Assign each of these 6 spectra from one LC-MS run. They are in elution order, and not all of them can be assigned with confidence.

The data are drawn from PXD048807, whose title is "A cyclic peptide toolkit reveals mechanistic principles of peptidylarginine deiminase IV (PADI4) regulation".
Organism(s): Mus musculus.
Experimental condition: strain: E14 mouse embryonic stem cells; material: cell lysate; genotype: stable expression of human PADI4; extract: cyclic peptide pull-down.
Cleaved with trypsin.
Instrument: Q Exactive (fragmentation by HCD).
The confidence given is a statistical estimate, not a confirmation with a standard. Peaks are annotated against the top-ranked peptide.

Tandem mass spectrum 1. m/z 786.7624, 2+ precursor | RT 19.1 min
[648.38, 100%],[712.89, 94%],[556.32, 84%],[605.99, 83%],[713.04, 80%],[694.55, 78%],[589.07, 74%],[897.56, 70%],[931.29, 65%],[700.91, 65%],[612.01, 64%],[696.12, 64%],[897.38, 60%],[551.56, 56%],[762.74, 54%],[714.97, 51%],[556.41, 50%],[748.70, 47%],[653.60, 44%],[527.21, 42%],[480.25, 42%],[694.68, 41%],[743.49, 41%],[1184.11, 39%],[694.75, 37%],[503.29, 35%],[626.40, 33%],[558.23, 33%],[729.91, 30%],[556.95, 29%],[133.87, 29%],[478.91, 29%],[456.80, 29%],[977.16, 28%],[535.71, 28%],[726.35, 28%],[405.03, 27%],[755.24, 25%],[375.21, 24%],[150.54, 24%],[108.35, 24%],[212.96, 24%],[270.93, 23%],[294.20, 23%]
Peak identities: none
Top hit: unidentified

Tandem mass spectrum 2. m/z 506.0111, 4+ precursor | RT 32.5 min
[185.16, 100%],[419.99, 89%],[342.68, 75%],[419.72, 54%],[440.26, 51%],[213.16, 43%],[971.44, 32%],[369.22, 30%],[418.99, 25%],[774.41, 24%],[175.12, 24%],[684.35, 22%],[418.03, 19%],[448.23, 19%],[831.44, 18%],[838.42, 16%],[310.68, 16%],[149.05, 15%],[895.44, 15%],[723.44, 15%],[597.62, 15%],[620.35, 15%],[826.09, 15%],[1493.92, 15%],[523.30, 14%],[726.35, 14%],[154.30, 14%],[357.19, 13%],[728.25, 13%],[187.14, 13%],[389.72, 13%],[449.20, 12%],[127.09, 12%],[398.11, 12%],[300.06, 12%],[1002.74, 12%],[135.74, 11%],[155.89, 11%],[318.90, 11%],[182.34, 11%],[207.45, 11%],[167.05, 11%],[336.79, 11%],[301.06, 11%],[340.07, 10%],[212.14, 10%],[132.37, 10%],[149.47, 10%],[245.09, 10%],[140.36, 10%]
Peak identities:
175.12: y1
369.22: y3
440.26: y4
684.35: y6
342.68: y6++
838.42: y8
419.72: y8++
895.44: y9
448.23: y9++
213.16: b2
523.30: y5-CH4SO
620.35: y6-CH4SO
310.68: y6-CH4SO++
185.16: a2
245.09: int(PM[+15.9949])
357.19: int(AER)
Top hit: IVAERPGTNSTGPGPM[+15.9949]APPR (0.90)
Elemental formula: C85H141N27O28S
Backbone bonds with an ion: 7 of 19
Order not fixed by the main ion series: I1-V2, A3-T11, P13-G14, P15-M16

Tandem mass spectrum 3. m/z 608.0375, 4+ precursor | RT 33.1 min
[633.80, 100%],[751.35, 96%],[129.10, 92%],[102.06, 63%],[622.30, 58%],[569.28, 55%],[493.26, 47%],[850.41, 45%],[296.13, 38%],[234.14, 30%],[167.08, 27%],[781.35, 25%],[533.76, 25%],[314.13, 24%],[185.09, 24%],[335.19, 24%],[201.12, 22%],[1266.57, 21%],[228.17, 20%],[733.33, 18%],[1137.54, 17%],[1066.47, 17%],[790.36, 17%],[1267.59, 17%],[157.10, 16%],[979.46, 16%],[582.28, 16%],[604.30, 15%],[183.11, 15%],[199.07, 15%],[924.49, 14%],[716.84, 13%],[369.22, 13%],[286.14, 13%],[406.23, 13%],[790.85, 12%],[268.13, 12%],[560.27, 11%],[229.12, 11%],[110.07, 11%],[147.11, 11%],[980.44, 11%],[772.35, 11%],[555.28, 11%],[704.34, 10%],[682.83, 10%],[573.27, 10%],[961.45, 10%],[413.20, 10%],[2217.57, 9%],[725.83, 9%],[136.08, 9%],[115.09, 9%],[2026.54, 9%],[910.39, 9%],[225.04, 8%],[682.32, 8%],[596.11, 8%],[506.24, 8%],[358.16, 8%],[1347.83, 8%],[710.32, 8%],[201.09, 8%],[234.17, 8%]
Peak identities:
147.11: y1
234.14: y2
335.19: y3
406.23: y4
493.26: y5
622.30: y6
751.35: y7
850.41: y8
979.46: y9
1066.47: y10
582.28: y11++
228.17: b2
533.76: b10++
1137.54: b11
569.28: b11++
1266.57: b12
633.80: b12++
682.32: b13++
725.83: b14++
790.36: b15++
560.27: b16+++
129.10: y1-H2O
604.30: y6-H2O
733.33: y7-H2O
961.45: y9-H2O
573.27: y11-H2O++
716.84: b14-H2O++
781.35: b15-H2O++
157.10: int(PS-CO)
167.08: int(PS-H2O)
185.09: int(PS)
201.09: int(AE)
201.12: int(EV-CO)
229.12: int(EV)
314.13: int(EPS)
358.16: int(EVE)
413.20: int(PSEV)
102.06: Imm-E
110.07: Imm-H
Top hit: VKEPSHDTTAAEPSEVEESATSK (0.99)
Elemental formula: C100H161N27O43
Backbone bonds with an ion: 14 of 22
Order not fixed by the main ion series: V1-K2, E3-A10

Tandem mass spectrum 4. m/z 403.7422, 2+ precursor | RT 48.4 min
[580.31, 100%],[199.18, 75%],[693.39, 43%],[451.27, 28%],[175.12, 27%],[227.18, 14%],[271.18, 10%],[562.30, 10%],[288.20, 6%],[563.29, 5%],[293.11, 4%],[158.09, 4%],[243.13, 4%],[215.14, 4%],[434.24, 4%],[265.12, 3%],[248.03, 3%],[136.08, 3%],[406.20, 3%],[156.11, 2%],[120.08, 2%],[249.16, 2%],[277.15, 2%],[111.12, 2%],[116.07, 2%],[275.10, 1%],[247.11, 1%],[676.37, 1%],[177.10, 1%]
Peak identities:
580.31: y5
693.39: y6
227.18: b2
562.30: y5-H2O
563.29: y5-NH3
676.37: y6-NH3
199.18: a2
120.08: Imm-F
Top hit: IIAQFSK (0.65); or none of these (0.35)

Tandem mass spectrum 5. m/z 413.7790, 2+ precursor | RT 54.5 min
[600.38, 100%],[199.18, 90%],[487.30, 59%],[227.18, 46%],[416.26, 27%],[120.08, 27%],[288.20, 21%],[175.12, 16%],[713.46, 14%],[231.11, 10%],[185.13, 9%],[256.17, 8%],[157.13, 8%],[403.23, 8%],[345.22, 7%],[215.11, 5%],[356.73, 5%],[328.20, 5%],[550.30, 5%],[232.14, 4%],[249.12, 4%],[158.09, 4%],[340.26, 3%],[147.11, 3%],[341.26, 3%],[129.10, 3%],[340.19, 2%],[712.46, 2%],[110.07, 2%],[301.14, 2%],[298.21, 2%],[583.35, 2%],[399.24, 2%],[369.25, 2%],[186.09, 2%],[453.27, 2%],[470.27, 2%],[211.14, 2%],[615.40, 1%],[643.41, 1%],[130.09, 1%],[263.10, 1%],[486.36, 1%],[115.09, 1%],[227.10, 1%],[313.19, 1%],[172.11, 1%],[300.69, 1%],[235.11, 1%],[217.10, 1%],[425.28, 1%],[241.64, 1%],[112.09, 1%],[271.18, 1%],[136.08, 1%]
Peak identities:
175.12: y1
232.14: y2
345.22: y3
416.26: y4
487.30: y5
600.38: y6
300.69: y6++
713.46: y7
227.18: b2
340.26: b3
158.09: y1-NH3
215.11: y2-NH3
328.20: y3-NH3
399.24: y4-NH3
470.27: y5-NH3
583.35: y6-NH3
199.18: a2
157.13: int(LA-CO)
185.13: int(LA)
256.17: int(LAA)
298.21: int(LLA)
313.19: int(AALG)
369.25: int(LLAA)
112.09: Imm-R-NH3
Top hit: LLLAALGR (0.99)
Elemental formula: C38H71N11O9
Backbone bonds with an ion: 7 of 7
Order not fixed by the main ion series: none
Likely interfering peptide: LPELLLK, 2+, precursor 413.28. Ions: y1 147.11, b2 211.14, b3 340.19, b4 453.27, y4 486.36, y5 615.40, y6 712.46

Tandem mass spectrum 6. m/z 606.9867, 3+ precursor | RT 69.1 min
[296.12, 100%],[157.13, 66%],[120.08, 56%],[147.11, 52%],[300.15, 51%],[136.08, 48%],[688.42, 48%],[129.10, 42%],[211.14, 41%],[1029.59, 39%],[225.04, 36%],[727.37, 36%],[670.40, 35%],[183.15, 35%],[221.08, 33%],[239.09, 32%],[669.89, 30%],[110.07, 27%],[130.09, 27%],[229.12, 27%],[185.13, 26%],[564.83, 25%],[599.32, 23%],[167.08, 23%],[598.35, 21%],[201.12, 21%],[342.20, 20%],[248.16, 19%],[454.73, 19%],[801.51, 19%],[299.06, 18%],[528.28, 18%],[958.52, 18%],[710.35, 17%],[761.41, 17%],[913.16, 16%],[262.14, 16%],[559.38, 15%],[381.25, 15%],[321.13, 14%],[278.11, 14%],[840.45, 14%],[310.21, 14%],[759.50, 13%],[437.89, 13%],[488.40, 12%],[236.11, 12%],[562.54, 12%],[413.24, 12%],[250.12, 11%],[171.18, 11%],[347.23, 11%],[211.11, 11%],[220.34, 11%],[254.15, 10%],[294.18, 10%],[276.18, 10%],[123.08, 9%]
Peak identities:
147.11: y1
294.18: y2
528.28: y4
599.32: y5
727.37: y6
840.45: y7
598.35: b5
761.41: b6
454.73: b7++
129.10: y1-H2O
130.09: y1-NH3
710.35: y6-NH3
120.08: Imm-F
136.08: Imm-Y
Top hit: KLQDLYM[+15.9949]ALQAFSFK (0.99)
Elemental formula: C85H131N19O23S
Backbone bonds with an ion: 9 of 14
Order not fixed by the main ion series: K1-L5, F12-S13
Likely interfering peptide: ALDLIEVLVTK, 2+, precursor 607.37. Ions: b2 185.13, b3 300.15, y3 347.23, b4 413.24, y5 559.38, y6 688.42, y7 801.51